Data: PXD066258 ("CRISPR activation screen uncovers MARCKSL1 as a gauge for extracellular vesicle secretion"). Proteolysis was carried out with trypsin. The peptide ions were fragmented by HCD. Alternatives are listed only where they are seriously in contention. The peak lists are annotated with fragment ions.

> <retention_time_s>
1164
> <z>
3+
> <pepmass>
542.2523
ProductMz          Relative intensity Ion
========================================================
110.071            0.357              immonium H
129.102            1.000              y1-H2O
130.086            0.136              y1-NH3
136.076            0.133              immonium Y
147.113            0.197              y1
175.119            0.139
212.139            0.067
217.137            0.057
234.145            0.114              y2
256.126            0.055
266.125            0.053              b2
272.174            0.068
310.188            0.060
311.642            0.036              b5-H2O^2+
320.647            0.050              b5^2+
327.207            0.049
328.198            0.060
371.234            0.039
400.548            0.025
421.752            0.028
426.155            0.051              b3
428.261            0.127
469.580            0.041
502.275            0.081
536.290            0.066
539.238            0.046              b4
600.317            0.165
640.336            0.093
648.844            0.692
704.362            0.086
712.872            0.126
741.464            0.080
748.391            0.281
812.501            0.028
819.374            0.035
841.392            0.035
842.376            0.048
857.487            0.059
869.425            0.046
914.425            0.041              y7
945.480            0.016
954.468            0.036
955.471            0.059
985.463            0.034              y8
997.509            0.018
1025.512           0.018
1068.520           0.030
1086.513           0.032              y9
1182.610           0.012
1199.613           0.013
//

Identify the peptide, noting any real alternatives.
1. HQC(cam)ITAMKEYESK (0.99)